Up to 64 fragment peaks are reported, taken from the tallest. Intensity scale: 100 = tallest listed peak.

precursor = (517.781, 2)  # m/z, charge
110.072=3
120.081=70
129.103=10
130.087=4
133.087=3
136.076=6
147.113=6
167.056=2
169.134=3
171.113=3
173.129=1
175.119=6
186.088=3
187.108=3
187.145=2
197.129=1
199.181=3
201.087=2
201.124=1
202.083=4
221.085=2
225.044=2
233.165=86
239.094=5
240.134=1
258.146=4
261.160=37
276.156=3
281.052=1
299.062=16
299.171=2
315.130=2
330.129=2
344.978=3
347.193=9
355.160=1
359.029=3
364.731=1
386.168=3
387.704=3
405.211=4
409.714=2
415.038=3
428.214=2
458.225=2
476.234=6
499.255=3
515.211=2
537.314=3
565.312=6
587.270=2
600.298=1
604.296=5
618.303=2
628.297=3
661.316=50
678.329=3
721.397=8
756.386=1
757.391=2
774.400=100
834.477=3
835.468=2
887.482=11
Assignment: FLLGQEAEK 99%
Monoisotopic mass: 1033.5444 Da
Protein match: UDP-GalNAc:beta-1,3-N-acetylgalactosaminyltransferase 1 (B3GALNT1, O75752)
Position in protein: 116-124
Marked peaks:
110.072=3 (n/a)
120.081=70 (F immonium)
129.103=10 (y(1)-18)
130.087=4 (y(1)-17)
133.087=3 (n/a)
136.076=6 (n/a)
147.113=6 (y(1))
167.056=2 (n/a)
169.134=3 (n/a)
171.113=3 (internal-LG)
173.129=1 (n/a)
175.119=6 (n/a)
186.088=3 (internal-GQ)
187.108=3 (n/a)
187.145=2 (n/a)
197.129=1 (n/a)
199.181=3 (n/a)
201.087=2 (internal-EA)
201.124=1 (n/a)
202.083=4 (n/a)
221.085=2 (n/a)
225.044=2 (n/a)
233.165=86 (a(2))
239.094=5 (n/a)
240.134=1 (n/a)
258.146=4 (y(2)-18)
261.160=37 (b(2))
276.156=3 (y(2))
281.052=1 (n/a)
299.062=16 (n/a)
299.171=2 (internal-LGQ)
315.130=2 (internal-GQE)
330.129=2 (internal-EAE)
344.978=3 (n/a)
347.193=9 (y(3))
355.160=1 (n/a)
359.029=3 (n/a)
364.731=1 (n/a)
386.168=3 (internal-GQEA)
387.704=3 (y(7)(2+))
405.211=4 (n/a)
409.714=2 (n/a)
415.038=3 (n/a)
428.214=2 (internal-LGQE)
458.225=2 (y(4)-18)
476.234=6 (y(4))
499.255=3 (n/a)
515.211=2 (n/a)
537.314=3 (n/a)
565.312=6 (n/a)
587.270=2 (y(5)-17)
600.298=1 (n/a)
604.296=5 (y(5))
618.303=2 (n/a)
628.297=3 (n/a)
661.316=50 (y(6))
678.329=3 (n/a)
721.397=8 (n/a)
756.386=1 (y(7)-18)
757.391=2 (n/a)
774.400=100 (y(7))
834.477=3 (n/a)
835.468=2 (n/a)
887.482=11 (y(8))

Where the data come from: Species of origin: Homo sapiens. Fragmentation by HCD.